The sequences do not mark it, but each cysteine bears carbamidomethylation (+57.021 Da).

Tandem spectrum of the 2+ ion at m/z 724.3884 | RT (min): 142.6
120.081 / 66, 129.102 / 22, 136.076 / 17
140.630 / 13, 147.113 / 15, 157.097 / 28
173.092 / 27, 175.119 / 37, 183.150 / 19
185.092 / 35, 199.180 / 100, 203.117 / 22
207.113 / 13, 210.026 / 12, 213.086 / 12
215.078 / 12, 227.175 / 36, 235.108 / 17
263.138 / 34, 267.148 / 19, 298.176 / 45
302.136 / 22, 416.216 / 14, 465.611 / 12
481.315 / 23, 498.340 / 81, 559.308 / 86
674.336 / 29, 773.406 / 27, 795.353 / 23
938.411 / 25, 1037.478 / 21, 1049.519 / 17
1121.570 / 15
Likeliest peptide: LLTAEFVDPSEVK (confidence 99%)
PTMs: none
Matched intensity: 42%
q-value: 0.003
Protein: SAP domain-containing protein (LOC112292409, A9TNC4)
Taxon: Physcomitrium patens
Measured neutral mass: 1446.762 Da
Order not shown by the fragments: T3-A4, E5-F6, P9-V12
Labelled peaks: 120.081 imm F, 129.102 y1-H2O+, 147.113 y1+, 199.180 a2+, 227.175 b2+, 302.136 internal TAE, 559.308 y5+, 674.336 y6+, 773.406 y7+, 1049.519 y9+

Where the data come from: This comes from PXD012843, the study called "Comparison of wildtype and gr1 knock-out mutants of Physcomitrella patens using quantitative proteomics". Organism(s): Physcomitrium patens. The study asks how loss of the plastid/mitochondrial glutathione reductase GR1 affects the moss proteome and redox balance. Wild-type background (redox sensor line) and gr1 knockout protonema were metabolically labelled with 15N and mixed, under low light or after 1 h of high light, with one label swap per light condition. Sample conditions: material: protonema; treatment: high light; time: 1 h; mixed genotypes: wild type background (plastid roGFP2 sensor line) and gr1 knockout. Proteins were subjected to digestion with trypsin. MS instrument: Q Exactive | fragmentation: HCD.